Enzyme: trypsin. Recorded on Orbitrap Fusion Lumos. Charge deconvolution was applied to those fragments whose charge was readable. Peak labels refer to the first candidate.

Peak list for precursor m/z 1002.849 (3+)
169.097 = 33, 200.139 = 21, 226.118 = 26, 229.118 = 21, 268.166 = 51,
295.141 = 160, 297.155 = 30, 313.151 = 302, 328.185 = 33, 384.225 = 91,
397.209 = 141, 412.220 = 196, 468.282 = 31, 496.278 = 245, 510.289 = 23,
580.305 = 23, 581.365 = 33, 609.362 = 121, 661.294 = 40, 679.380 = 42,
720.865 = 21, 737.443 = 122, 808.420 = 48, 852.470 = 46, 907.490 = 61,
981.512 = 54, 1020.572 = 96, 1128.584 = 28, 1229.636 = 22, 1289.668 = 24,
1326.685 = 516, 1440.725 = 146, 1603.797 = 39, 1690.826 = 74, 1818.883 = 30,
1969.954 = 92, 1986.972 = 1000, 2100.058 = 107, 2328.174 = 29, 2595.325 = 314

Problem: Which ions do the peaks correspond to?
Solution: y6+ (737.443); y7+ (852.470); y8+ (981.512); y9+ (1128.584); y10+ (1229.636); y11+ (1326.685); y12+ (1440.725); y12++ (720.865); y13+ (1603.797); y14+ (1690.826); y16+ (1818.883); y18+ (1986.972); y19+ (2100.058); y21+ (2328.174); y24+ (2595.325); b3+ (313.151); b4+ (412.220); b6+ (580.305); b7+ (679.380); b8+ (808.420); b9+ (907.490); b10+ (1020.572); y18-NH3+ (1969.954); b3-H2O+ (295.141); a4+ (384.225); PA internal (169.097); PAG internal (226.118); VE internal (229.118); VPA internal (268.166); PAGA internal (297.155); VEV internal (328.185); PAVE internal (397.209); PAVEV internal (496.278); PAVEVI internal (609.362)

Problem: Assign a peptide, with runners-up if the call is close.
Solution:
#1 PSQVPAVEVIPAGASYNPTFEDHQALLR (high, 99%)

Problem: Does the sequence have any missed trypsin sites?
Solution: No.

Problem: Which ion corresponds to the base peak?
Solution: For m/z 1986.972, the assignment is y18+: the last 18 residues (PAGASYNPTFEDHQALLR), charge 1+.

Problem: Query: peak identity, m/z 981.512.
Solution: For m/z 981.512, the assignment is y8+: the last 8 residues (EDHQALLR), charge 1+.